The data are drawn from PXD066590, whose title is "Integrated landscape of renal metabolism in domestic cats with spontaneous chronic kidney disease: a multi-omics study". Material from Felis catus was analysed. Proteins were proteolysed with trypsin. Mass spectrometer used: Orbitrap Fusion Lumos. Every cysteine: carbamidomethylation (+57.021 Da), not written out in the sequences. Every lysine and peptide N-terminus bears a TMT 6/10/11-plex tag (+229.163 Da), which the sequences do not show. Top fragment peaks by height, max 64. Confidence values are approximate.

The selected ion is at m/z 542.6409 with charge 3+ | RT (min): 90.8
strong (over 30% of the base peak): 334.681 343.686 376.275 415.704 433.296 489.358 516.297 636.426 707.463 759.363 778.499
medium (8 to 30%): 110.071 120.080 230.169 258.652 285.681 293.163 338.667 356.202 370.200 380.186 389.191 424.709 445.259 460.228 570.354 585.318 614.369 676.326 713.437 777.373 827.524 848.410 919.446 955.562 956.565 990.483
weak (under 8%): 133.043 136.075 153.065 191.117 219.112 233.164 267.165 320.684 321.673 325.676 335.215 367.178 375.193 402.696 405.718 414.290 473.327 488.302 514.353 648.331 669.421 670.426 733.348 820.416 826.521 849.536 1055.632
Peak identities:
- 376.275: y1
- 489.358: y2
- 636.426: y3
- 707.463: y4
- 778.499: y5
- 849.536: y6
- 445.259: b3
- 516.297: b4
- 676.326: b5
- 777.373: b6
- 848.410: b7
- 919.446: b8
- 990.483: b9
- 759.363: b6-H2O
- 488.302: a4
- 648.331: a5
- 820.416: a7
- 191.117: int(AF-CO)
- 219.112: int(AF)
- 120.080: imm. F
- 133.043: imm. C(cam)
- 230.169: tag ion
First choice: SAGACTAAAFLK, almost certain, 99%
Mods: only the fixed ones
Calculated mass: 1624.9013 Da
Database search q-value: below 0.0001
Residues the ladder does not order: S1-G3
Probably co-isolated: VLGDVIEVHGK, 3+, precursor 542.00. Ions: y2 433.296, y3 570.354, b4 614.369, y4 669.421, b5 713.437, b6 826.521, b7 955.562